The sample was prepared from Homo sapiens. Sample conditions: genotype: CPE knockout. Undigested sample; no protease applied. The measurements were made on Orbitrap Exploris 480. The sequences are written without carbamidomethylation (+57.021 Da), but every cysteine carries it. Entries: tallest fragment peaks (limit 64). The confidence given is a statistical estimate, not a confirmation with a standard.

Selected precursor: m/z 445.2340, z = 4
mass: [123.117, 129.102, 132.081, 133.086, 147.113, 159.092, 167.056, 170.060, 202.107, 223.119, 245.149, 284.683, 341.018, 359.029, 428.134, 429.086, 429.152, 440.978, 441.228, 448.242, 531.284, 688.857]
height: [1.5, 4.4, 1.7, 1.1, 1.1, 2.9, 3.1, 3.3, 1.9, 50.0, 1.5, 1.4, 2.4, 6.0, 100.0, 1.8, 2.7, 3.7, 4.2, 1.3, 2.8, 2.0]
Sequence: WSKMDQLAKELTAEK
How sure: fairly high
Modified residues: none
Elemental formula: C78H128N20O25S
Calculated monoisotopic mass: 1776.9080 Da
Cleavages seen: 4 of 14
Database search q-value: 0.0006
Species: Homo sapiens
Precursor neutral mass: 1776.907 Da
Residues whose order the peaks leave open: S2-K3, M4-L11, T12-E14
Peak assignments:
| m/z | ion |
|---|---|
| 129.102 | y1-H2O |
| 147.113 | y1 |
| 159.092 | W immonium |
| 440.978 | parent-NH3⁴⁺ |
| 441.228 | parent-NH3⁴⁺+i |
| 448.242 | y4 |
| 531.284 | y14³⁺ |
| 688.857 | y12²⁺ |